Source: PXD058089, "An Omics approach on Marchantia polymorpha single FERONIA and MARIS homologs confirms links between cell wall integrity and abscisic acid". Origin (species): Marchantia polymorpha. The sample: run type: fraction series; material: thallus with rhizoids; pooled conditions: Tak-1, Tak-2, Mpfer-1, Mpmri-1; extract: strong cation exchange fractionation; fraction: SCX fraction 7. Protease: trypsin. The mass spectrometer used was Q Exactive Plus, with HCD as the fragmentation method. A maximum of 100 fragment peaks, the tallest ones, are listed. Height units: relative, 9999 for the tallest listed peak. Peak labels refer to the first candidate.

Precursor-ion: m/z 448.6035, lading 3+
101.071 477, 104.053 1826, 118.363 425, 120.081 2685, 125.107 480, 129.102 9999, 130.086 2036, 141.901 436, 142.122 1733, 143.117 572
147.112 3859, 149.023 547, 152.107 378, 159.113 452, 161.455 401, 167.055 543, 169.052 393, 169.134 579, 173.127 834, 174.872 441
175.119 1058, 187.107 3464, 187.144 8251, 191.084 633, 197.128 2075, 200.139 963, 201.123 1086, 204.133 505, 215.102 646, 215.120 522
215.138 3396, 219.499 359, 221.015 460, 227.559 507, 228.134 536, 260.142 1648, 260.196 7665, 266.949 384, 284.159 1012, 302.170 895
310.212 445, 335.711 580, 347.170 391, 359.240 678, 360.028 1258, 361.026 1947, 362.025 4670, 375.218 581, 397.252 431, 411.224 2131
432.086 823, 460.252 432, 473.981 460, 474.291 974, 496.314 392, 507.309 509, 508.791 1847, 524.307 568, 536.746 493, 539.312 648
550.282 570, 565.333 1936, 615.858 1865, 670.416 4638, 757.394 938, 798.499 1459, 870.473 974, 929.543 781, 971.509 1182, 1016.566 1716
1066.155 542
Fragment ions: 104.053 (immonium M); 129.102 (y1-H2O); 130.086 (y1-NH3); 147.112 (y1); 173.127 (int LS-CO); 187.107 (int VD-CO); 187.144 (a2); 197.128 (b2-H2O); 201.123 (int LS); 215.102 (int VD); 215.138 (b2); 260.142 (int MK); 260.196 (y2); 284.159 (int TLS-H2O); 302.170 (int TLS); 310.212 (b3-H2O); 335.711 (y6(2+)); 375.218 (y3); 411.224 (int PVVD); 474.291 (y4); 508.791 (y9(2+)); 524.307 (int PVVDI); 565.333 (y10(2+)); 615.858 (y11(2+)); 670.416 (y6); 798.499 (y7); 929.543 (y8); 1016.566 (y9)
Candidate: ITLSMKPVVDIK
Probability correct: 99%
Elemental formula: C61H110N14O17S
Theoretical neutral mass: 1342.7894 Da
Precursor mass error: -0.5 ppm
Bond coverage: 10 of 11
From protein: Elongation factor Ts, mitochondrial (EFTS, A0A176WAV9)
Position in protein: 432-443
Species: Marchantia polymorpha
Measured neutral mass: 1342.789 Da
Residues the ladder does not order: P7-V8